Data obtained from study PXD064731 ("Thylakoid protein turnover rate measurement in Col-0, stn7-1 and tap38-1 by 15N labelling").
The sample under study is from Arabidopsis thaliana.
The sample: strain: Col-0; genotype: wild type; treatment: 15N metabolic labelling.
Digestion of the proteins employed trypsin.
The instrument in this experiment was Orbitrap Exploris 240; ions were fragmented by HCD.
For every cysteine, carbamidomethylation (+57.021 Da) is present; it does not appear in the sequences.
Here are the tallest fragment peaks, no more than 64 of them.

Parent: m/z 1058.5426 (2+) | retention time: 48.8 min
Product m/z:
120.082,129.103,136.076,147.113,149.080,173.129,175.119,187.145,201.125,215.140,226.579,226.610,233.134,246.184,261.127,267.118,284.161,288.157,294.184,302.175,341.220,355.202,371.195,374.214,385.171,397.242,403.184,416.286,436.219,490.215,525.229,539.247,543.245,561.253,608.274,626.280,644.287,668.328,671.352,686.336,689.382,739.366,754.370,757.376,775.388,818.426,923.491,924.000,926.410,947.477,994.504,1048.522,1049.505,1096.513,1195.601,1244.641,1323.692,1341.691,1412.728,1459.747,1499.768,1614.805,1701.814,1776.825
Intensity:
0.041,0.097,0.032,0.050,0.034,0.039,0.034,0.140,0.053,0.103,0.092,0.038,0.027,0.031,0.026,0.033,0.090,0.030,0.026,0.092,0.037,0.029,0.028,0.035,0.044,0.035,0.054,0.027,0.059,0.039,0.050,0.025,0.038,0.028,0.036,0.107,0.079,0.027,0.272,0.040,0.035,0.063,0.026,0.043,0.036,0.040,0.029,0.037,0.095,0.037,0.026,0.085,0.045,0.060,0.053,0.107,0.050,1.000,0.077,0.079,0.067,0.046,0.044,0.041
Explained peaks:
  147.113 y1
  246.184 y2
  416.286 y4
  689.382 y7
  818.426 y8
  947.477 y9
  1048.522 y10
  1244.641 y12
  1341.691 y13
  671.352 y13++
  1412.728 y14
  1499.768 y15
  1614.805 y16
  1701.814 y17
  215.140 b2
  302.175 b3
  775.388 b8
  129.103 y1-H2O
  1323.692 y13-H2O
  284.161 b3-H2O
  397.242 b4-H2O
  686.336 b7-H2O
  757.376 b8-H2O
  187.145 a2
  173.129 internal-IS-CO
  201.125 internal-IS
  288.157 internal-SLS
  294.184 internal-PPV
  403.184 internal-SLSD
First choice: TISLSDSAPPVTEETGDGIVK (99%)
Elemental formula: C90H150N22O36; Mass error: +5.8 ppm; Backbone bonds with an ion: 15 of 20; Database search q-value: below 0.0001; Observed mass: 2115.071 Da; Order not fixed by the main ion series: T1-I2, P10-V11, T15-D17, G18-I19